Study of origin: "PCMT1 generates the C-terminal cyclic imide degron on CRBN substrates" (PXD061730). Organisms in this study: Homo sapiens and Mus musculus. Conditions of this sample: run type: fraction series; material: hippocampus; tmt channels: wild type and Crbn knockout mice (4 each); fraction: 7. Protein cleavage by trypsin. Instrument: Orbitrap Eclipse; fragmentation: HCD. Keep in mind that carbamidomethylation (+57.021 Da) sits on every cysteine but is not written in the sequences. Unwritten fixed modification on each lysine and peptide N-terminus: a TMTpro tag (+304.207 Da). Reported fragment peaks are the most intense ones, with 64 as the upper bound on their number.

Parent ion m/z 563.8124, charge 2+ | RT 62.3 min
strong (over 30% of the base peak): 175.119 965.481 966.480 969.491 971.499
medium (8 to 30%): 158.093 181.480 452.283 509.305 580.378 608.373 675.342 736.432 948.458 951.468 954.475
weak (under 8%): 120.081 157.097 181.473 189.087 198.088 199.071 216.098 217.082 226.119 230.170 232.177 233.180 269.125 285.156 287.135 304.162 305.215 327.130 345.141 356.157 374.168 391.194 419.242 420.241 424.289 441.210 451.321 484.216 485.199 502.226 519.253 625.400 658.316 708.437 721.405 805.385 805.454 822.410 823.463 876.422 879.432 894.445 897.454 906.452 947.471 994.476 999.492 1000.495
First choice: FGVQSER
Confidence: almost certain, 99%
Molecular formula: C43[13C]7H80N12[15N]2O15
Calculated monoisotopic mass: 1125.6103 Da
Bond coverage: 6 of 6
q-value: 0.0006
Observed mass: 1125.610 Da
Residues the ladder does not order: none
Interpreted peaks:
y1 175.119
y2 304.162
y3 391.194
y4 519.253
y6 675.342
b1 452.283
b2 509.305
b3 608.373
b4 736.432
b5 823.463
y1-NH3 158.093
y2-NH3 287.135
y3-NH3 374.168
y4-NH3 502.226
y6-NH3 658.316
b5-H2O 805.454
a1 424.289
a3 580.378
a4 708.437
internal-GVQ 285.156
internal-QSE-H2O 327.130
internal-QSE 345.141
F immonium 120.081
tag ion 305.215